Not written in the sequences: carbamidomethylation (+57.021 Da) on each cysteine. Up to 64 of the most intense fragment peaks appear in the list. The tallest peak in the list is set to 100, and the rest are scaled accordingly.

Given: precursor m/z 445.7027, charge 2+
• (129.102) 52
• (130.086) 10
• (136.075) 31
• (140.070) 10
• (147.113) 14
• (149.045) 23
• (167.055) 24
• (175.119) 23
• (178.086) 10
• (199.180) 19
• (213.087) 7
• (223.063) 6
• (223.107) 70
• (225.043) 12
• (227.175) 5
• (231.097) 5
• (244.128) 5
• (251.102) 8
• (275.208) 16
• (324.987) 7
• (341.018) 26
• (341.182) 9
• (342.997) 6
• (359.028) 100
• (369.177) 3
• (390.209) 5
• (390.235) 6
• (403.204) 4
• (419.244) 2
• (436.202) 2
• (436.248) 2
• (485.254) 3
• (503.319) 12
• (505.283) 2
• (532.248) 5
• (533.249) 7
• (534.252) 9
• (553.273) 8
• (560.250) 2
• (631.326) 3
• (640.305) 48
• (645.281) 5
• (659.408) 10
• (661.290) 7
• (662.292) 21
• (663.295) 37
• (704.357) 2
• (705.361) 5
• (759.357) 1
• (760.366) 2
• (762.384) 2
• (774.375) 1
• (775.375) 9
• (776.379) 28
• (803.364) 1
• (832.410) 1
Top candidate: SYSYQSR
Confidence: almost certain
Chemical formula: C38H55N11O14; Monoisotopic mass: 889.3930 Da; Cleavages seen: 5 of 6; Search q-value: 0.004; Neutral mass: 889.391 Da
Peak identities:
136.075 immonium Y
175.119 y1
223.107 a2
251.102 b2
390.209 y3
553.273 y4
640.305 y5
803.364 y6

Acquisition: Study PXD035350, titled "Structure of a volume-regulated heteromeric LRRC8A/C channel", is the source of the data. The study covers Homo sapiens and Mus musculus. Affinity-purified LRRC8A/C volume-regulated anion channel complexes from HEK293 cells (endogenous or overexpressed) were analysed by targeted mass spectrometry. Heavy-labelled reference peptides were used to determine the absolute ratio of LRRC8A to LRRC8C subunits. The digest was prepared with trypsin. The peptides were measured on Orbitrap Exploris 480.